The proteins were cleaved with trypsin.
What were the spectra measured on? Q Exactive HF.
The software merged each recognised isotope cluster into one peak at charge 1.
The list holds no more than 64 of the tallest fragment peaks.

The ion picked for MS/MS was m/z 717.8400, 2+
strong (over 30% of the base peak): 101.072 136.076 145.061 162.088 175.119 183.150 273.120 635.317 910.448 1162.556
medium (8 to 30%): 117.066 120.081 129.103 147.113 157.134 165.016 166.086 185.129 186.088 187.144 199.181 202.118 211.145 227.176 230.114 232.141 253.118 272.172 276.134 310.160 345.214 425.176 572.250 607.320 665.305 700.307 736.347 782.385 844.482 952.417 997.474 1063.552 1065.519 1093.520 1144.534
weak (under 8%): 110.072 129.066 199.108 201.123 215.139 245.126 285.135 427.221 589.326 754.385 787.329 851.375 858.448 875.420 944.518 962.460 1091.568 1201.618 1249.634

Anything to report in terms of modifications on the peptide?
Nope.

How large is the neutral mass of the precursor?
1433.665 Da, calculated as (m/z − 1.00728) × 2.

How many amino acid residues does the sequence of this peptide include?
Number of residues: 13.

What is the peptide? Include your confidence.
* SGQPLTDAHFQSF, secure

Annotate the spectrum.
imm(Q) 101.07, imm(H) 110.07, a2+ 117.07, imm(F) 120.08, b2+ 145.06, y1+ 166.09, a3+ 245.13, y2+ 253.12, b3+ 273.12, internal TDAH 425.18, internal PLTD 427.22, internal PLTDAH 635.32, y5+ 665.31, y6+ 736.35, y7+ 851.38, y8+ 952.42, y10-H2O+ 1144.53, y10+ 1162.56

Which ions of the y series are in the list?
y1, y2, y5, y6, y7, y8 and y10.

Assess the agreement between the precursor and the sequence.
Compared with the calculated m/z (717.8360), the error amounts to +5.5 ppm.